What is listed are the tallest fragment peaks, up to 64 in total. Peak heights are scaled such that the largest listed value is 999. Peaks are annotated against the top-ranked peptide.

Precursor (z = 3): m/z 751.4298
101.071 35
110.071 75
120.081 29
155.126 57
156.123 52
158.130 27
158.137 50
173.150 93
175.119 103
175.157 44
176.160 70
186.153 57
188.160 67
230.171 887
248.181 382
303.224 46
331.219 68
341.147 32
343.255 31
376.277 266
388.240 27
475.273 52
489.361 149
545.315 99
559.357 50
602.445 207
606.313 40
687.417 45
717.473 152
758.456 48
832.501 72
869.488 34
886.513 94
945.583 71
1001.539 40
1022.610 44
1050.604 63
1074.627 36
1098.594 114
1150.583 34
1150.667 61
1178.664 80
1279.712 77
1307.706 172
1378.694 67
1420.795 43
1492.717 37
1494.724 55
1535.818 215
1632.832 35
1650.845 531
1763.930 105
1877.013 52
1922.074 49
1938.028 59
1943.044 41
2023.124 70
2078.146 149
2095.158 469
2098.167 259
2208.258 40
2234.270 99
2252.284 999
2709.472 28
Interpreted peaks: 376.277 y1 +K(+229.16), 489.361 y2 +L, 602.445 y3 +I, 717.473 y4 +D, 832.501 y5 +D, 945.583 y6 +L, 1074.627 y7 +E, 1922.074 y13, 331.219 b1 +(+229.16)-T, 388.240 b2 +G, 475.273 b3 +S, 606.313 b4 +M, 1050.604 b6 +SK(+229.16), 1178.664 b7 +Q, 1307.706 b8 +E, 1420.795 b9 +L, 1535.818 b10 +D, 1650.845 b11 +D, 1763.930 b12 +I, 1877.013 b13 +L, 1632.832 b11-H2O, 303.224 a1, 1022.610 a6, 1150.667 a7, 1279.712 a8, 2252.284 parent, 101.071 immonium Q, 230.171 cleaved tag
Putative peptide: (+229.16)-TGSMSK(+229.16)QELDDILK(+229.16) (0.99)
Molecular formula: C89[13C]12H173N20[15N]3O31S
Calculated monoisotopic mass: 2251.2702 Da
Error: -1.2 ppm
Share of listed intensity explained: 60%
Bond coverage: 12 of 13
Protein: Chromodomain-helicase-DNA-binding protein 4 (CHD4, Q14839)
Position in protein: 1207-1220

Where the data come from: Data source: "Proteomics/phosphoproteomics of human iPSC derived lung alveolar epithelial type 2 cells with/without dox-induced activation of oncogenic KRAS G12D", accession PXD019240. organism=Homo sapiens. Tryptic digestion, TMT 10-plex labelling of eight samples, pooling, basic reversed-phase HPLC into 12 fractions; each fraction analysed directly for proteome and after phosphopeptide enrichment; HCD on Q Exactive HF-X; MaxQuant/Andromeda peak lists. Sample conditions: strain: iPSC line with NKX2-1 GFP and SFTPC tdTomato reporters; material: iPSC-derived alveolar epithelial type 2 cells; genotype: doxycycline-inducible KRAS G12D in AAVS1; extract: whole proteome; tmt mix: doxycycline vs vehicle. Proteins were proteolysed with trypsin. Analysis was carried out on Q Exactive HF-X. Fragments with a clear isotope pattern were recalculated as singly charged ions.